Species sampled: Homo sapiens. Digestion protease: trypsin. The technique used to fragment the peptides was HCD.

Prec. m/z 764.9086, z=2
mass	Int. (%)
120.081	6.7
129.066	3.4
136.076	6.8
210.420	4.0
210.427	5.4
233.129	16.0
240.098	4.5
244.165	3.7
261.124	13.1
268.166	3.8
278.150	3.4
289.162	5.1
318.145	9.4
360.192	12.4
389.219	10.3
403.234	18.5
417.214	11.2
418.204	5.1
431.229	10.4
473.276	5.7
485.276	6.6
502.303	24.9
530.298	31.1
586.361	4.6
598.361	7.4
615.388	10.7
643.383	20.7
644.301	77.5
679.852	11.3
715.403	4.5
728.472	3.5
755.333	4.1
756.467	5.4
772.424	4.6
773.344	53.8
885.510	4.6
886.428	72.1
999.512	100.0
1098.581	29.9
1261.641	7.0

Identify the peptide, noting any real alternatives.
LGPYVLLEPEEGGR
Probability correct: 99%
Also possible: none

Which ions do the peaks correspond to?
289.162 -> y3+ | 418.204 -> y4+ | 644.301 -> y6+ | 773.344 -> y7+ | 886.428 -> y8+ | 999.512 -> y9+ | 1098.581 -> y10+ | 1261.641 -> y11+ | 679.852 -> y12++ | 268.166 -> b3+ | 431.229 -> b4+ | 530.298 -> b5+ | 643.383 -> b6+ | 756.467 -> b7+ | 885.510 -> b8+ | 755.333 -> y7-H2O+ | 403.234 -> a4+ | 502.303 -> a5+ | 615.388 -> a6+ | 728.472 -> a7+ | 233.129 -> internal-PY-CO | 261.124 -> internal-PY | 318.145 -> internal-GPY | 360.192 -> internal-PYV | 417.214 -> internal-GPYV | 473.276 -> internal-PYVL | 586.361 -> internal-PYVLL | 715.403 -> internal-PYVLLE | 136.076 -> imm Y

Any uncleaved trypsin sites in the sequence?
There are none.

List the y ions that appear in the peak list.
y3, y4, y6, y7, y8, y9, y10, y11 and y12.

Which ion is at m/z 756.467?
Ion: b7+. m/z: 756.467. Corresponds to the first 7 residues (LGPYVLL), charge 1+.